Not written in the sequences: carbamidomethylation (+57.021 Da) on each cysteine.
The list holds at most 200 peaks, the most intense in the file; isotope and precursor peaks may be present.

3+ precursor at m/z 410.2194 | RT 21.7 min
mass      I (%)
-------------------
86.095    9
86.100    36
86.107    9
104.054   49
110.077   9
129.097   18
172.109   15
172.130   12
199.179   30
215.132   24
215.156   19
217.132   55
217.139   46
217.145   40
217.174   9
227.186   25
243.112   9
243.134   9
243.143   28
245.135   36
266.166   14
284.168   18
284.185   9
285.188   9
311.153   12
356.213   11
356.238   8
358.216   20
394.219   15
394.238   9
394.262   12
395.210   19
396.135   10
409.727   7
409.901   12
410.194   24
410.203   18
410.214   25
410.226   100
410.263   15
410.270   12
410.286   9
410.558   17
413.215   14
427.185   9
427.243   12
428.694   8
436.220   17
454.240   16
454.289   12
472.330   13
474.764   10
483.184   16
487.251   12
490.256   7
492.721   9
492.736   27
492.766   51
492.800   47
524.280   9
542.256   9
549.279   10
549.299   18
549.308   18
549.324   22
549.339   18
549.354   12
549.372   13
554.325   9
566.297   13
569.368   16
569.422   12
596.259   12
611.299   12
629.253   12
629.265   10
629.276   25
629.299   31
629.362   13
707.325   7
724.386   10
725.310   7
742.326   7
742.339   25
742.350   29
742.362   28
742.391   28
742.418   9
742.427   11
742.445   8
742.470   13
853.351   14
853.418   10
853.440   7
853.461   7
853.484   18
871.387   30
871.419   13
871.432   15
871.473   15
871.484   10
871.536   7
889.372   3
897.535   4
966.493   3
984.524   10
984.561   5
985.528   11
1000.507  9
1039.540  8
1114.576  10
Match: MLLELSEEHK (0.99)
PTMs: none | Calculated monoisotopic mass: 1227.6169 Da | Precursor mass error: +15.8 ppm | Bonds covered: 8 of 9 | Neutral mass: 1227.636 Da
Matched peaks: Imm-L/I 86.095, Imm-M 104.054, a2 217.139, b2 245.135, y2-18 266.166, y2 284.168, b3 358.216, y3-18 395.210, precursor^3 410.214, y3 413.215, y7^2 436.220, internal SEEH 483.184, b4 487.251, y8^2 492.766, y4 542.256, y9^2 549.299, y5-18 611.299, y5 629.299, y6-18 724.386, y6 742.362, y7-18 853.418, y7 871.419, y8-18 966.493, y8 984.524, y8 isotope 985.528

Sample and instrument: HEK293T lysate in PTS buffer, TrypN digestion, SDB StageTip desalting; SCX HPLC (BioIEX) KCl gradient at pH 2.6, 1-min fractions; C18 nanoLC-MS/MS on Orbitrap Fusion Lumos, HCD top10. Recorded for this sample: run type: fraction series; organism: Homo sapiens; strain: HEK293T; material: cells; extract: TrypN digest, SCX salt gradient fractionation; fraction: SCX fraction 30. enzyme=trypsin. Instrument used: Orbitrap Fusion Lumos.